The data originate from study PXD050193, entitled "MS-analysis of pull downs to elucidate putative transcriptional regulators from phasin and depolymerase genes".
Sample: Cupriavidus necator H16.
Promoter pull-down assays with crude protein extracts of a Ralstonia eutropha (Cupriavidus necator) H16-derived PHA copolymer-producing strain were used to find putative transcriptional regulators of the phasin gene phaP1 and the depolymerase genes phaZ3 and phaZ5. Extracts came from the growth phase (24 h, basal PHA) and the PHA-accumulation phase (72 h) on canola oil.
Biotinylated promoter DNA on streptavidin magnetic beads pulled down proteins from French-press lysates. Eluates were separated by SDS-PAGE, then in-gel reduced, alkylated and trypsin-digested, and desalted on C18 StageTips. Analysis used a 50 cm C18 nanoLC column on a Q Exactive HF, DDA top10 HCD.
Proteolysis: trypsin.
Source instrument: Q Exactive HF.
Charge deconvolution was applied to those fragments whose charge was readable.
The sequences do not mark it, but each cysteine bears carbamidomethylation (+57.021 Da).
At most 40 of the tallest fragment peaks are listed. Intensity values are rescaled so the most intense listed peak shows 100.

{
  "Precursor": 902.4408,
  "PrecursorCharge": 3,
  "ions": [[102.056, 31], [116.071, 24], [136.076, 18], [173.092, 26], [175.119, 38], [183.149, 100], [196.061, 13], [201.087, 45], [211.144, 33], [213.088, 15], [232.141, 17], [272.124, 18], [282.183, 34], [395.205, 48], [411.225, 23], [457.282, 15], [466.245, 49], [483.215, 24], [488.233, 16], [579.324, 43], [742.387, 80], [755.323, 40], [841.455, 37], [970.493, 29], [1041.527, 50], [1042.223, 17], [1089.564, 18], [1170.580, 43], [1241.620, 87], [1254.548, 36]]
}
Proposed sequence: IGNNTPEANEVDPIAEAEVYIAYGR, 0.99
PTMs: none; Formula: C118H181N31O42; Calculated mass: 2704.2980 Da; Matched intensity: 87%; Cleavages seen: 12 of 24; Species: Cupriavidus necator; Measured neutral mass: 2704.301 Da; Order taken from the database: I1-D12, P13-I14
Fragment assignments: int(PI-CO) 183.15, y_11 1241.62, y_6 742.39, y_9 1041.53, y_4 466.25, y_3 395.21, int(EA) 201.09, y_10 1170.58, y_5 579.32, y_1 175.12, y_7 841.46, b_12 1254.55, int(PIA) 282.18, int(PI) 211.14, immonium E 102.06, y_8 970.49, int(EA-CO) 173.09, b_5-NH3 483.22, int(PIAE) 411.23, int(AEA) 272.12, immonium Y 136.08, y_2 232.14, int(DP) 213.09